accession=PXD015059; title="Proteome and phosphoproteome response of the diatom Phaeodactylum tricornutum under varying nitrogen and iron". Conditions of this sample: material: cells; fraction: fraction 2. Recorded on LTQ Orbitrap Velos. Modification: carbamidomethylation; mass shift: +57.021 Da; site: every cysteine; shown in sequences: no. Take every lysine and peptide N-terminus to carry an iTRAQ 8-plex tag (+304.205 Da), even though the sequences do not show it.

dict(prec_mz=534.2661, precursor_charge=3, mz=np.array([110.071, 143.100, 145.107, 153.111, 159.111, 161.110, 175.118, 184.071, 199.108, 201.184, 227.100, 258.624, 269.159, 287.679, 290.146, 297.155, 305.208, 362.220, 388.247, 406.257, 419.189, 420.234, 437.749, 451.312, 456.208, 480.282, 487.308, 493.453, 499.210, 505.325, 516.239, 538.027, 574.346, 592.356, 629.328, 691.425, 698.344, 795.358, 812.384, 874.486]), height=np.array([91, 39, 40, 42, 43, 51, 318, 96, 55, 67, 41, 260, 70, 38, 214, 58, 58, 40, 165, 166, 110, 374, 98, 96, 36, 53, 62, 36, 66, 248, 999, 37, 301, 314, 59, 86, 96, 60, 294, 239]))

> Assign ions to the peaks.
- y1, 175.118
- internal PE-CO, 199.108
- internal PE, 227.100
- y4²⁺, 258.624
- y2, 290.146
- cleaved tag, 305.208
- b1, 406.257
- y3, 419.189
- b2-H2O, 487.308
- y4-NH3, 499.210
- b2, 505.325
- y4, 516.239
- b3-H2O, 574.346
- b3, 592.356
- y5, 629.328
- b4, 691.425
- y6-H3PO4, 698.344
- y7-H3PO4, 812.384
- b6-H3PO4, 874.486

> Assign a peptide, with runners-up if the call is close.
TVSVNS[+79.9663]IPEDR, secure, 99%

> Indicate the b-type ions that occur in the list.
b1, b2, b3 and b4.

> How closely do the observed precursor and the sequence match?
m/z calculated: 534.2677. Resulting error: -3.0 ppm.